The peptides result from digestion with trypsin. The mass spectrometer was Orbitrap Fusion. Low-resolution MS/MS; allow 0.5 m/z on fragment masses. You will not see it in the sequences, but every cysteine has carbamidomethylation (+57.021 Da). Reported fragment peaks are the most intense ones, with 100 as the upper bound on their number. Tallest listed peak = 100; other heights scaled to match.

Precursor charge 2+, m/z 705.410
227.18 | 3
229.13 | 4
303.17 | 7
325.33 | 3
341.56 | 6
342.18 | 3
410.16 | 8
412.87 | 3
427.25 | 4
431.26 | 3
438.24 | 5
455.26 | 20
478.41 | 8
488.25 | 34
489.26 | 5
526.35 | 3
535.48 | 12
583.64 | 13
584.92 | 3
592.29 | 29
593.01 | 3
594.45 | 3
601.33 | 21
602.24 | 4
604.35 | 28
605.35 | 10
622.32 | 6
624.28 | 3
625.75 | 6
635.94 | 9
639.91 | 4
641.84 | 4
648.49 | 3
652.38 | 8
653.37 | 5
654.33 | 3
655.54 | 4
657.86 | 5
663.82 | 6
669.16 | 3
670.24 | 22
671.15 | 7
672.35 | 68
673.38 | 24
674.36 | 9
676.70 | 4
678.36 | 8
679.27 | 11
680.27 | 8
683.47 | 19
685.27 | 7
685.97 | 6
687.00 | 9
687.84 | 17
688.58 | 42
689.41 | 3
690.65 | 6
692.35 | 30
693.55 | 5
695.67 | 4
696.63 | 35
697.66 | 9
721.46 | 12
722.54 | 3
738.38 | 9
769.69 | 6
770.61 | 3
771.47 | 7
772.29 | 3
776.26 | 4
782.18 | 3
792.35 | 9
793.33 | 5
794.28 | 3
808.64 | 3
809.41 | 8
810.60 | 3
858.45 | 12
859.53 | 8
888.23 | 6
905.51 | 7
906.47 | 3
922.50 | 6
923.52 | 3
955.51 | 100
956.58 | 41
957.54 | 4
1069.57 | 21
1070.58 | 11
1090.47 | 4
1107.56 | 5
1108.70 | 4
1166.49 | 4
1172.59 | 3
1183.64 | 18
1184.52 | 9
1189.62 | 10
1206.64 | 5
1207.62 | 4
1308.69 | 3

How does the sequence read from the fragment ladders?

Taking the precursor at m/z 705.410 with its charge of 2+, we get a neutral mass of 1408.805 Da.

Stepping through the y ions from the C-terminus, beginning from water plus a proton (19.018):
y ion 303.17: +284.15 = tentatively F + H, or H + M(+15.99), or K/Q + R, order unknown
y ion 431.26: +128.09 = K/Q
y ion 488.25: +56.99 = G
y ion 601.33: +113.08 = L/I
y ion 672.35: +71.02 = A
y ion 771.47: +99.12 = V
y ion 858.45: +86.98 = S
y ion 955.51: +97.06 = P
y ion 1069.57: +114.06 = N
y ion 1183.64: +114.07 = N
What remains between the final y ion and the whole peptide (MH+)? 226.17 = tentatively E + P, or L/I + L/I, order unknown

b ions, from the N-terminus, starting at a proton (1.007):
b2 227.18: +226.17 = tentatively E + P, or L/I + L/I, order unknown
b4 455.26: +228.08 = tentatively D + L/I, or E + V, or M + P, or N + N, order unknown
b ion 738.38: +283.12 = tentatively P + W, order unknown
b ion 809.41: +71.03 = A
b ion 922.50: +113.09 = L/I
b ion 1107.56: +185.06 = tentatively A + N, or G + K/Q, order unknown
b ion 1206.64: +99.08 = V
Delta mass, final b ion to full peptide (MH+ minus water): 185.16 = tentatively A + N, or G + K/Q, order unknown

What the steps support is [gap 226.17]NNPSVALG(K/Q)V[gap 185.16]; they leave the rest open. I and L are not distinguished.

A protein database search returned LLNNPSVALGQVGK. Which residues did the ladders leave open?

LL weighs 226.168, for the gap of 226.17.
GK weighs 185.116, for the gap of 185.16.
Peptide mass: 1408.804 Da (calculated).

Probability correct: 99%
Interpreted peaks: {"b2": 227.18, "y3": 303.17, "a4": 427.25, "y4": 431.26, "b4-NH3": 438.24, "b4": 455.26, "y5": 488.25, "y5 M+1": 489.26, "y11(2+)": 535.48, "y12(2+)": 592.29, "y6": 601.33, "y6 M+1": 602.24, "b6-NH3": 622.32, "y7": 672.35, "y7 M+1": 673.38, "precursor-H2O(2+)": 696.63, "b7": 738.38, "y8": 771.47, "y8 M+1": 772.29, "b8-NH3": 792.35, "b8-NH3 M+1": 793.33, "b8": 809.41, "b8 M+1": 810.60, "y9": 858.45, "y9 M+1": 859.53, "b9-NH3": 905.51, "b9-NH3 M+1": 906.47, "b9": 922.50, "b9 M+1": 923.52, "y10": 955.51, "y10 M+1": 956.58, "y11": 1069.57, "y11 M+1": 1070.58, "b11-NH3": 1090.47, "b11": 1107.56, "b11 M+1": 1108.70, "y12": 1183.64, "y12 M+1": 1184.52, "b12-NH3": 1189.62, "b12": 1206.64, "b12 M+1": 1207.62}